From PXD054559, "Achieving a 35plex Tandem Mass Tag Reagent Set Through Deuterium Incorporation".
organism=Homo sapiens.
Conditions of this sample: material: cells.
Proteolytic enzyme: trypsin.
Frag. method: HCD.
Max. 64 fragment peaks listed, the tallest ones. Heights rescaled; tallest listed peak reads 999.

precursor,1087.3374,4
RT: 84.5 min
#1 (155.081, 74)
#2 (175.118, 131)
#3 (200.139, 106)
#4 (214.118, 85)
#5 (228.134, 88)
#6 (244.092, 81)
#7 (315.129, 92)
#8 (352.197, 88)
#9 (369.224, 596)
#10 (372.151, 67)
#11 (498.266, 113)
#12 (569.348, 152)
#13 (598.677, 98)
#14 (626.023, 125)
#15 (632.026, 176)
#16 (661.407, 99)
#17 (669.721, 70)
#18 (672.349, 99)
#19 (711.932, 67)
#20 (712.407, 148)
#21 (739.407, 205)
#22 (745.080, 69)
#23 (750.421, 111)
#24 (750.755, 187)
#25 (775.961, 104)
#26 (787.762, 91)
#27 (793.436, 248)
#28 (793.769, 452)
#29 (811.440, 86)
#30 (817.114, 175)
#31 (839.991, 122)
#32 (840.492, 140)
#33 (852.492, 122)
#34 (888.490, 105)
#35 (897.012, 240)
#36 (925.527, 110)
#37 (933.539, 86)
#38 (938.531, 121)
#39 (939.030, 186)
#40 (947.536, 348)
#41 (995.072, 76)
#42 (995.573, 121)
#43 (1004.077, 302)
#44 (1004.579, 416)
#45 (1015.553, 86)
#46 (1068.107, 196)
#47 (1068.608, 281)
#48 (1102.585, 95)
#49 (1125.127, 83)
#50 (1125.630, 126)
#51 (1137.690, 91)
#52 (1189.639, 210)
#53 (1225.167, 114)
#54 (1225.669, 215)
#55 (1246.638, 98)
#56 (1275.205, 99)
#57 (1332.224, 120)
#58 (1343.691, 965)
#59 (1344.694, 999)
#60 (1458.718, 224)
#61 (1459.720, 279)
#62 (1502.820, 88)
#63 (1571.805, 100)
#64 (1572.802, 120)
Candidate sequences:
1. (tmtpro)-K(tmtpro)REDAITQQNTIQNEAVNLLDPGSSYLLQEPPR (high, 99%)
Elemental formula: C176[13C]14H311N49[15N]4O62
Precursor mass error: +1.0 ppm
Explained intensity: 90%
Backbone bonds with an ion: 23 of 32
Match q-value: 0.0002
Protein match: PRKC apoptosis WT1 regulator protein (PAWR, Q96IZ0)
Protein positions: 188-220
Taxon: Homo sapiens
Neutral mass: 4345.320 Da
Peak identities: y1 (175.118), y3 (369.224), y4 (498.266), y6 (739.407), y7 (852.492), y8 (1015.553), y9 (1102.585), y11 (1246.638), y12 (1343.691), y12++ (672.349), y13 (1458.718), y14 (1571.805), b4 (1137.690), b4++ (569.348), b6++ (661.407), b7++ (711.932), b8++ (775.961), b9++ (839.991), b10++ (897.012), b11++ (947.536), b11+++ (632.026), b12++ (1004.077), b12+++ (669.721), b13++ (1068.107), b13+++ (712.407), b14++ (1125.127), b14+++ (750.421), b15+++ (793.436), b16++ (1225.167), b16+++ (817.114), y3-NH3 (352.197), b10-NH3++ (888.490), b11-H2O++ (938.531), b11-NH3++ (939.030), b12-H2O++ (995.072), b12-NH3++ (995.573), internal-PG (155.081), internal-NL-CO (200.139), internal-VN (214.118), internal-NL (228.134), internal-NE (244.092), internal-NEA (315.129), internal-QNE (372.151), b14+++ isotope (750.755), b15+++ isotope (793.769), b9++ isotope (840.492), b12++ isotope (1004.579), b13++ isotope (1068.608), b14++ isotope (1125.630), b16++ isotope (1225.669), y12 isotope (1344.694), y13 isotope (1459.720), y14 isotope (1572.802)